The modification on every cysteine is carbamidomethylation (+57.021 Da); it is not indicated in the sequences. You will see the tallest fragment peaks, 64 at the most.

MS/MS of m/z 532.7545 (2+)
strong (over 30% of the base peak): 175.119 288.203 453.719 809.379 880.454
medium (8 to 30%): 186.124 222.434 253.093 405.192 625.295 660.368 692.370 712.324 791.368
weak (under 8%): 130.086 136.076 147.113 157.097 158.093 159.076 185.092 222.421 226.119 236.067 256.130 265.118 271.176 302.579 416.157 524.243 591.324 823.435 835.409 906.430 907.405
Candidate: TGPPSTYADR
Estimated probability: 0.99
Could also be: none close
Theoretical neutral mass: 1063.4934 Da
Cleavages seen: 6 of 9
Protein match: leucine--tRNA ligase (KK1_013476, A0A151TJE3)
Protein positions: 551-560
Observed mass: 1063.494 Da
Residues whose order the peaks leave open: T1-G2, Y7-D9
Fragment matches: 136.076 [immonium Y], 157.097 [int. PS-CO], 158.093 [y1-NH3], 159.076 [b2], 175.119 [y1], 185.092 [int. PS], 256.130 [b3], 265.118 [int. TY], 405.192 [y7++], 453.719 [y8++], 524.243 [y4], 625.295 [y5], 712.324 [y6], 791.368 [y7-H2O], 809.379 [y7], 906.430 [y8]

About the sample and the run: Sample from Cajanus cajan. Recorded for this sample: material: leaf. The proteins had been digested by trypsin. The instrument was Q Exactive HF.